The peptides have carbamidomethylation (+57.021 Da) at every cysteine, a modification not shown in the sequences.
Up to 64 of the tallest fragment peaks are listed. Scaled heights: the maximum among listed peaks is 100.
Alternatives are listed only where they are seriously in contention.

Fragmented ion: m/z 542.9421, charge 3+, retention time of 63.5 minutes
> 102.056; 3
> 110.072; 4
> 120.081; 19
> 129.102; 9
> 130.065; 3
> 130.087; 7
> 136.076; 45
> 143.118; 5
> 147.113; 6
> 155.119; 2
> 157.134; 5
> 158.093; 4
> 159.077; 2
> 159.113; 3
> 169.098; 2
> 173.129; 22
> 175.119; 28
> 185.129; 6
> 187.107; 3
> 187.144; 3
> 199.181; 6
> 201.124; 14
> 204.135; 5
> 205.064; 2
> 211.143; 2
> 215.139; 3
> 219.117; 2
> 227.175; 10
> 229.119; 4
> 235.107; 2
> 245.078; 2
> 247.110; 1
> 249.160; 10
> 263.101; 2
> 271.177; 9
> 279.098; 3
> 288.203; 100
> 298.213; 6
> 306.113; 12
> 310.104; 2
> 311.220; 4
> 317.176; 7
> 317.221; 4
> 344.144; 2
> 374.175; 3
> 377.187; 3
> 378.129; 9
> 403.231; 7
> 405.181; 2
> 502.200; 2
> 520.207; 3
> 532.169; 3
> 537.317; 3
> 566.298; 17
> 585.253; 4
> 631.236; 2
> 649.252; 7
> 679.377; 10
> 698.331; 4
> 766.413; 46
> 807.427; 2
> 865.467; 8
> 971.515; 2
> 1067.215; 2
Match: TGM[Oxidation]VDEIVSLYDIR
Estimated probability: 99%
Formula: C70H115N17O25S
Theoretical neutral mass: 1625.7971 Da
Mass error: +4.5 ppm
Matched intensity: 68%
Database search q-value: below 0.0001
Order not shown by the fragments: T1-G2, I7-V8
Assigned peaks: {"immonium E": 102.056, "immonium Y": 136.076, "y1-NH3+": 158.093, "b2+": 159.077, "internal VS-CO": 159.113, "internal VS-H2O": 169.098, "internal SL-CO": 173.129, "y1+": 175.119, "internal VS": 187.107, "internal SL": 201.124, "internal GM[Oxidation]": 205.064, "internal M[Oxidation]V-CO": 219.117, "internal DI": 229.119, "internal DE": 245.078, "internal M[Oxidation]V": 247.110, "y2-NH3+": 271.177, "internal YD": 279.098, "y2+": 288.203, "b3+": 306.113, "internal VDE": 344.144, "a4+": 377.187, "y3+": 403.231, "b4+": 405.181, "b5-H2O+": 502.200, "b5+": 520.207, "y4+": 566.298, "b6-CH4SO+": 585.253, "b6-H2O+": 631.236, "b6+": 649.252, "y5+": 679.377, "y6+": 766.413}

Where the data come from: Experimental condition: material: cell pellet. Proteins were subjected to digestion with trypsin. The instrument in this experiment was Q Exactive.